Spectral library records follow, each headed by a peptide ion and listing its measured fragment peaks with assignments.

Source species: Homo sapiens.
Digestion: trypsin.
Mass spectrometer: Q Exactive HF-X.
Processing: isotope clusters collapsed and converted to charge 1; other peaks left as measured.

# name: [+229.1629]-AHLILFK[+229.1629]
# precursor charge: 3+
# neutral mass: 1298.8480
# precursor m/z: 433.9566
# mass, Abund, assignment
110.0713, 14.9, immonium H
120.0809, 12.6, immonium F
136.0757, 2.4, 
165.0549, 1.2, 
173.1497, 1.5, 
175.1192, 1.4, 
175.1563, 2.2, 
182.0813, 1.4, 
188.1597, 1.8, 
199.1807, 4.9, int. LI-CO
205.6396, 12.1, 
209.1036, 1.2, 
214.2160, 4.5, 
219.6370, 11.6, b2^2
227.1757, 1.3, int. LI
229.1671, 1.1, 
230.1704, 32.9, cleaved tag
233.1648, 1.8, 
247.1969, 1.1, 
248.1811, 4.4, 
253.0933, 8.7, 
262.1819, 4.0, 
273.2126, 4.2, a1
301.2075, 20.4, b1
324.1672, 1.1, 
329.2391, 1.5, 
334.1505, 3.7, 
343.2546, 1.6, 
352.1617, 7.2, 
375.2733, 1.6, 
376.2759, 44.6, y1
386.2599, 1.3, 
394.2768, 1.2, 
400.2753, 2.4, 
410.2714, 13.3, a2
423.2358, 1.7, 
437.2628, 3.7, 
438.2664, 100.0, b2
451.2299, 7.5, 
476.3219, 1.3, 
477.3237, 18.2, 
499.2313, 1.9, 
499.3442, 1.1, 
513.3348, 2.4, 
522.3434, 1.6, 
523.3444, 42.7, y2
551.3507, 46.9, b3
556.3657, 3.4, 
570.3048, 2.1, 
586.3403, 5.8, 
590.4086, 3.9, 
598.2983, 5.0, 
635.4264, 1.5, 
636.4288, 31.5, y3
636.4396, 8.6, a4
664.4351, 3.6, b4
749.5131, 4.1, y4
Assignment confidence: 0.85
Other contenders: [+229.1629]-AHLLLFK[+229.1629] (0.15)

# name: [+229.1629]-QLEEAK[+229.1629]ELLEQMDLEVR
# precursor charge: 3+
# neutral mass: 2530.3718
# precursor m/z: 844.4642
# mass, Abund, assignment
101.0707, 1.4, immonium Q
102.0549, 1.5, immonium E
104.0527, 1.1, immonium M
110.0712, 3.5, 
112.0868, 1.0, immonium R-NH3
116.0704, 1.0, 
120.0807, 2.5, 
136.0757, 1.7, 
142.0975, 1.4, 
156.1231, 1.0, 
157.1327, 1.1, 
158.0923, 2.8, y1-NH3
173.1497, 2.0, 
175.1189, 17.2, y1
175.1561, 1.4, 
176.1595, 1.7, 
186.1527, 1.1, 
188.1595, 1.7, 
201.1233, 1.5, 
230.1700, 21.5, cleaved tag
243.1340, 2.2, int. LE
244.1289, 1.0, 
247.1968, 1.1, 
248.1806, 3.4, 
257.1608, 3.5, y2-NH3
274.1874, 27.1, y2
330.2334, 5.1, a1
341.1815, 1.5, 
358.2284, 11.6, b1
376.2756, 3.8, 
403.2299, 1.6, y3
433.2974, 1.0, 
443.3171, 1.6, a2
471.3138, 4.7, b2
516.3138, 23.3, y4
572.3616, 1.1, a3
600.3555, 5.1, b3
631.3411, 2.0, y5
701.4089, 1.9, 
729.3984, 5.4, b4
762.3805, 2.1, y6
800.4331, 2.8, b5
873.4152, 1.0, y7-NH3
890.4393, 4.7, y7
1001.5685, 1.5, 
1019.4822, 6.0, y8
1129.6989, 2.5, a6
1131.6158, 1.1, 
1132.5618, 6.1, y9
1157.6935, 5.3, b6
1245.6423, 4.9, y10
1258.7402, 3.6, a7
1286.7354, 18.1, b7
1355.7766, 1.8, 
1371.8250, 4.5, a8
1374.6903, 3.6, y11
1399.8197, 12.6, b8
1484.9111, 2.6, a9
1512.9039, 10.3, b9
1641.9487, 11.6, b10
1658.9705, 1.0, 
1731.9543, 2.0, y12
1742.0135, 1.6, a11
1770.0035, 8.6, b11
1802.9901, 5.6, y13
1859.9438, 1.6, 
1901.0500, 2.0, b12
1932.0308, 4.0, y14
1999.0492, 3.1, b13-NH3
2016.0731, 27.4, b13
2061.0728, 3.6, y15
2129.1533, 3.8, b14
2174.1597, 7.3, y16
2221.1343, 1.3, 
2230.2046, 1.3, a15
2258.2009, 9.3, b15
2285.1970, 2.0, 
2302.2173, 3.9, 
2358.2395, 10.6, 
2375.2539, 55.8, 
2514.3647, 7.7, 
2531.3777, 100.0, precursor
Assignment confidence: 0.99

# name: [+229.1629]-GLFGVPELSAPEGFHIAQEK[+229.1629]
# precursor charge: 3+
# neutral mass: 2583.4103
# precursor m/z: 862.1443
# mass, Abund, assignment
110.0712, 45.2, immonium H
120.0808, 11.0, immonium F
136.0757, 16.6, 
173.1496, 4.6, 
175.1189, 7.1, 
175.1561, 3.6, 
183.1126, 4.7, int. LS-H2O
199.1077, 12.8, int. PE-CO
201.1231, 3.9, int. LS
223.1553, 12.8, int. HI-CO
227.1026, 38.2, int. PE
230.1701, 71.6, cleaved tag
248.1807, 4.6, 
251.1502, 9.4, int. HI
273.2120, 4.2, 
284.1259, 21.9, int. PEG
287.1915, 7.8, b1
298.1395, 4.5, int. APE
301.2071, 4.5, 
316.1501, 3.8, 
340.1866, 10.8, int. PEL
342.1559, 9.5, int. GFH
367.1607, 3.7, 
372.2807, 6.9, a2
376.2755, 36.0, y1
400.2758, 15.0, b2
403.1975, 12.9, 
409.2082, 16.7, 
422.2232, 4.7, 
427.2184, 4.2, int. PELS
429.2655, 5.8, 
431.1932, 4.6, int. PEGF
478.7660, 6.6, 
493.8418, 5.2, 
505.3180, 20.6, y2
530.3499, 58.6, 
540.2556, 7.8, 
544.2926, 16.9, 
547.3446, 12.2, b3
568.2515, 13.6, int. PEGFH
585.3720, 11.6, 
602.3135, 15.2, 
602.3866, 8.8, 
604.3657, 58.2, b4
629.4186, 12.9, 
633.3772, 25.5, y3
665.4361, 7.1, 
673.3382, 7.1, 
675.4399, 37.6, a5
681.3360, 5.4, int. PEGFHI
699.4142, 12.4, 
701.3836, 22.9, 
701.4537, 17.1, 
703.4348, 100.0, b5
704.4169, 90.7, y4
714.9705, 6.0, 
730.3572, 16.3, 
752.3750, 4.6, 
800.4486, 14.4, 
815.4461, 4.4, 
817.4988, 46.3, y5
843.4408, 28.8, 
856.4684, 5.0, precursor-NH3^3
926.4709, 5.9, 
929.5338, 33.6, b7
954.5576, 34.5, y6
956.5233, 8.3, 
965.5530, 4.6, 
986.6757, 3.7, 
1042.6154, 9.0, b8
1074.6757, 12.5, 
1101.6396, 4.9, 
1111.6365, 8.7, b9-H2O
1114.6031, 15.3, 
1129.6451, 17.2, b9
1131.5522, 32.5, 
1157.5780, 34.9, 
1158.6488, 3.7, y8
1182.6738, 7.9, b10-H2O
1200.6827, 21.9, b10
1230.7970, 97.5, 
1244.6396, 6.9, 
1257.6527, 17.1, 
1277.6685, 5.1, 
1287.6927, 4.1, y9
1329.8611, 3.6, 
1356.7198, 14.3, 
1384.7416, 46.5, y10
1455.7837, 6.3, y11
1483.8024, 4.5, b13
1578.8005, 12.1, 
1630.8654, 9.3, b14
1740.9406, 4.4, 
1767.9287, 11.7, b15
1881.9955, 6.0, y15
1957.0992, 19.5, 
2056.1643, 9.9, 
2429.3938, 12.8, 
2584.4404, 15.4, 
2585.5132, 59.5, 
Assignment confidence: 0.99